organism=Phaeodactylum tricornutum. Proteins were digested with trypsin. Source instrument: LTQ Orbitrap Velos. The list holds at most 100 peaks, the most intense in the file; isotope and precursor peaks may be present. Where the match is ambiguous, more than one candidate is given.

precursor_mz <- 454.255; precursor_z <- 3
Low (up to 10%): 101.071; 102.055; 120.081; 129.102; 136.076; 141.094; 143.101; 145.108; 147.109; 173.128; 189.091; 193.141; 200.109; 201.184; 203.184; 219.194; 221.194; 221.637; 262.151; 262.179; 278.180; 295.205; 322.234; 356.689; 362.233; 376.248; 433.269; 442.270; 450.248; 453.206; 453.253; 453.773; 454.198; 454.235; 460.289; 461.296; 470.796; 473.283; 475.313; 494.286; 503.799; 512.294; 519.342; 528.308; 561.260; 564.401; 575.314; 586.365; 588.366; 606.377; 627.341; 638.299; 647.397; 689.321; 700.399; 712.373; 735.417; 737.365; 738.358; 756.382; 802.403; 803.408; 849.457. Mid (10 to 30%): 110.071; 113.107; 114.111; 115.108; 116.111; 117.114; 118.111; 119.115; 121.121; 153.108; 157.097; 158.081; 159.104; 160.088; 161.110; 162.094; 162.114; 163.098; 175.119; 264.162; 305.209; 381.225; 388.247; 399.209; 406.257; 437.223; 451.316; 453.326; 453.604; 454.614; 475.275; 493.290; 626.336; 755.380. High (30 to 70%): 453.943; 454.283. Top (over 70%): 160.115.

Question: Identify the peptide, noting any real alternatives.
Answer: {"[+304.2054]-TSIENLHSR": "99%"}

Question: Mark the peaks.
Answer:
E immonium 102.055
H immonium 110.071
reporter 113.107
reporter 114.111
reporter 115.108
reporter 116.111
reporter 117.114
reporter 118.111
reporter 119.115
reporter 121.121
y1 175.119
y3++ 200.109
y2 262.151
y3 399.209
b1 406.257
b2 493.290
y4-H2O 494.286
y4 512.294
b3-H2O 588.366
b3 606.377
y5 626.336
y5 isotope 627.341
b4 735.417
y6-H2O 737.365
y6-NH3 738.358
y6 755.380
y6 isotope 756.382
b5 849.457

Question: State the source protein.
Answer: t-SNARE coiled-coil homology domain-containing protein (PHATRDRAFT_31489, B7FRG9), residues 104 to 112.

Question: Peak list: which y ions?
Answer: y1, y2, y3, y4, y5 and y6.

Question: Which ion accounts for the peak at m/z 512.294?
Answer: That's y4 at m/z 512.294, in other words the last 4 residues (LHSR), charge 1+.